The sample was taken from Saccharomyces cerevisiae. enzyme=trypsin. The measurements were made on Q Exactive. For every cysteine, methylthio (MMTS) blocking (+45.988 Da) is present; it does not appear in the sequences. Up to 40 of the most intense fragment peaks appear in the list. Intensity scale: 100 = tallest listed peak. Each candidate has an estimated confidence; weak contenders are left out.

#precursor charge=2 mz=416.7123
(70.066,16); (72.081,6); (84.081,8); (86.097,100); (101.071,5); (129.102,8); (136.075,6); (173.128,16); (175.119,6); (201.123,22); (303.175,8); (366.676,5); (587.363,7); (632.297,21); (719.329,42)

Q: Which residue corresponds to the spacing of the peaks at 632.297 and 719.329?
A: The match is serine (S): gap 87.032, residue mass 87.032.

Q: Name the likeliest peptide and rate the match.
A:
1) ISAEEQR (0.98)

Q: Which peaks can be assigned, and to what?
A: imm L/I 86.097 | imm Q 101.071 | a(2) 173.128 | y(1) 175.119 | b(2) 201.123 | y(2) 303.175 | y(5) 632.297 | y(6) 719.329

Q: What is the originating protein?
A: Mannosyltransferase KTR6 (KTR6, P54070), residues 54 to 60.